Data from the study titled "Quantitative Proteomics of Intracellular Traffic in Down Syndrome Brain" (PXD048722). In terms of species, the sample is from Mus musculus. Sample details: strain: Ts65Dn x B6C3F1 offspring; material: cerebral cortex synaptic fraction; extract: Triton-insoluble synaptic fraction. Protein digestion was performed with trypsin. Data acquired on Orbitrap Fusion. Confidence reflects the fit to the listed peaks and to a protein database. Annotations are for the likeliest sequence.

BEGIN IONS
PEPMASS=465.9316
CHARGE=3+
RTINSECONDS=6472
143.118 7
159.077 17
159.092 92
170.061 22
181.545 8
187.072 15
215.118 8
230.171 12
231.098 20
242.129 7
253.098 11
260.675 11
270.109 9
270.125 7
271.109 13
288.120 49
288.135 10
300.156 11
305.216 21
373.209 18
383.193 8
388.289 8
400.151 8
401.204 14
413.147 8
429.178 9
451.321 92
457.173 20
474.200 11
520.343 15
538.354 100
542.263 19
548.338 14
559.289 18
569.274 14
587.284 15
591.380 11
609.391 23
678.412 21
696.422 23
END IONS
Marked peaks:
m/z 451.321: y1 +K[+304.2071]
m/z 538.354: y2 +S
m/z 609.391: y3 +A
m/z 696.422: y4 +S
m/z 288.135: b2 +WT
m/z 474.200: b4 +EG
m/z 587.284: b5 +L
m/z 520.343: y2-H2O
m/z 260.675: y2-H2O++
m/z 591.380: y3-H2O
m/z 678.412: y4-H2O
m/z 270.125: b2-H2O
m/z 569.274: b5-H2O
m/z 559.289: a5
m/z 159.077: int SA
m/z 187.072: int EG
m/z 231.098: int TE
m/z 270.109: int TEG-H2O
m/z 288.120: int TEG
m/z 300.156: int EGL
m/z 401.204: int TEGL
m/z 159.092: imm W
m/z 305.216: cleaved tag
Suggested sequence: WTEGLISASK[+304.2071] [near certain, 99%]
Calculated monoisotopic mass: 1394.7730 Da
Share of listed intensity explained: 76%
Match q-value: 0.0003
Residues whose order the peaks leave open: W1-T2, E3-G4